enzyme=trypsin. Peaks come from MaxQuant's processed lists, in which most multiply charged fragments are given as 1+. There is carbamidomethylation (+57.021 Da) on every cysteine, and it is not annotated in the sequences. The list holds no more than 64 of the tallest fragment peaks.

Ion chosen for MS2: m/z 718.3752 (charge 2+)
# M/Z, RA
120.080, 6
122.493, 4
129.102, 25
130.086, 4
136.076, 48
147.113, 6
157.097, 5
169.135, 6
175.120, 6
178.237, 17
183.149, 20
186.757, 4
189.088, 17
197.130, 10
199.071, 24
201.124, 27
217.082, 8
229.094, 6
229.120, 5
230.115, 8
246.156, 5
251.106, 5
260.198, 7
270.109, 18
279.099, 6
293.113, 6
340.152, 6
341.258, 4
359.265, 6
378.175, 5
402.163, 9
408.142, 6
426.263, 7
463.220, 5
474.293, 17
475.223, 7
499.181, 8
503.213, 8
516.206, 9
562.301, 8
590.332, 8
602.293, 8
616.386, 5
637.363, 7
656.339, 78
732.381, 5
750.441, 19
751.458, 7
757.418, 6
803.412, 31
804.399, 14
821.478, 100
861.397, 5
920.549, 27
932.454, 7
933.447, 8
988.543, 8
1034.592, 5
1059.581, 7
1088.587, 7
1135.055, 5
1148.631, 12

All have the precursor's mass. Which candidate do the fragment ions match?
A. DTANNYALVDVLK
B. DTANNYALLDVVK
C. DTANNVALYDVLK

C, that is, DTANNVALYDVLK. The number of matched b and y ions is 10 for A, 7 for B and 13 for C.

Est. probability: 99%
Assignments: y1-H2O (129.102) | y1-NH3 (130.086) | Y immonium (136.076) | y1 (147.113) | a2 (189.088) | b2-H2O (199.071) | b2 (217.082) | internal-NN (229.094) | y2 (260.198) | b3-H2O (270.109) | internal-YD (279.099) | y3-H2O (341.258) | y3 (359.265) | b4 (402.163) | internal-ALYD (463.220) | y4 (474.293) | b5-NH3 (499.181) | b5 (516.206) | y5 (637.363) | y6 (750.441) | y7 (821.478) | y8 (920.549) | y9 (1034.592) | y10 (1148.631)